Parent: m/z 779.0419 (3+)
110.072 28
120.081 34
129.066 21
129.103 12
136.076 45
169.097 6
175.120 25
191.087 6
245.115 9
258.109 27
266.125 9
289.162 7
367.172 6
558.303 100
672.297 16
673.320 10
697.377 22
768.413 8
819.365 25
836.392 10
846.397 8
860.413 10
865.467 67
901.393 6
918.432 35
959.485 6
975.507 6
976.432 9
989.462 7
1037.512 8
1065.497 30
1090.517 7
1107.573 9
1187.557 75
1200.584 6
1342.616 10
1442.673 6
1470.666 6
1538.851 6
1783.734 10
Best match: VRDDADFVFYNQPAHASGAVR
P(correct): 99%
Alternative assignments: n/a
Theoretical neutral mass: 2334.1141 Da
Mass error: -4.4 ppm
Matched intensity: 55%
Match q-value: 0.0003
Protein: General stress protein 16U (yceD13, A0ABY3ZC55)
Position in protein: 44-64
Taxon: Streptomyces rimosus
Neutral mass: 2334.104 Da
Stretches of unproven order: V1-D6, H15-V20
Peak annotations:
175.120	y1
697.377	y7
768.413	y8
865.467	y9
1107.573	y11
672.297	b6
819.365	b7
918.432	b8
1065.497	b9
1342.616	b11
1470.666	b12
975.507	y10-H2O
1037.512	a9
1442.673	a12
129.066	int GA
169.097	int PA
367.172	int AHAS
110.072	imm H
120.081	imm F
136.076	imm Y

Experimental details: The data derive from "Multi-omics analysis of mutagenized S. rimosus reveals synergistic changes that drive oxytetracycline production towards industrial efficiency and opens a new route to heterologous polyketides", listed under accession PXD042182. Sample species: Streptomyces rimosus subsp. rimosus. Experimental condition: material: cells. Protein cleavage by trypsin. What were the spectra measured on? Q Exactive HF. Fragment m/z values are singly charged equivalents where a charge could be assigned, and as recorded otherwise.